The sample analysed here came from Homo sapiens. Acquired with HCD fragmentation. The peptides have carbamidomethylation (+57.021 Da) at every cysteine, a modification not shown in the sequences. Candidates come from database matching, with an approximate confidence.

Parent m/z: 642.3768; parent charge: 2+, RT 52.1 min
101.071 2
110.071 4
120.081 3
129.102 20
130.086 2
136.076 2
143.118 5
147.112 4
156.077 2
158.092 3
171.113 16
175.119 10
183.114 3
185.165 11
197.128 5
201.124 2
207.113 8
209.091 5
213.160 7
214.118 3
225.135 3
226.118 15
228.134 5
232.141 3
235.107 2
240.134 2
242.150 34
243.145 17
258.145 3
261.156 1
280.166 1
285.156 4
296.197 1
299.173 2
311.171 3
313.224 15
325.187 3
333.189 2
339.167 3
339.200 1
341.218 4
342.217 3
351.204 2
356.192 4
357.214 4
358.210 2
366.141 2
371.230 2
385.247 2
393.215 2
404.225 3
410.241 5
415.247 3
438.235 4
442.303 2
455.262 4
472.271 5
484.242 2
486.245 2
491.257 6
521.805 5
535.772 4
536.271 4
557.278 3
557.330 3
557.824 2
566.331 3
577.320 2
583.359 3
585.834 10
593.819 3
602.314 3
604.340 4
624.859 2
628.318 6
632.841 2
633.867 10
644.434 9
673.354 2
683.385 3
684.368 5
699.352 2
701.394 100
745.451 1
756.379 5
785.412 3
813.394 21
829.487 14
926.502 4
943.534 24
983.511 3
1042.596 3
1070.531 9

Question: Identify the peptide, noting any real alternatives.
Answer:
1. LGAVNKPLSATGR (prob. 0.99)

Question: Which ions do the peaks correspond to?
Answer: y7 (701.394), b3 (242.150), y9 (943.534), internal NK (243.145), b2 (171.113), a4 (313.224), y8 (829.487), y1 (175.119), y12++ (585.834), precursor-NH3++ (633.867), y5 (491.257), a2 (143.118), y9++ (472.271), internal GAV (228.134), y10++ (521.805), y7-NH3 (684.368), b4 (341.218), b5-NH3 (438.235), y9-NH3 (926.502), y6 (604.340), b5 (455.262), internal AVN (285.156), internal VN (214.118), internal LS-H2O (183.114), y4 (404.225), b6 (583.359), y2 (232.141), y1-NH3 (158.092), b6-NH3 (566.331), y7-H2O (683.385), y8++ (415.247), y10 (1042.596), y7++ (351.204), y12-NH3++ (577.320), y3 (333.189), internal LS (201.124)
Probably co-isolated: VLSGLGGAAASSHR, charge 2, m/z 641.85; its peaks: b2 (213.160), b4 (357.214), y4 (486.245), y5 (557.278), y6 (628.318), y7 (699.352), y8 (756.379), y9 (813.394), y12 (1070.531)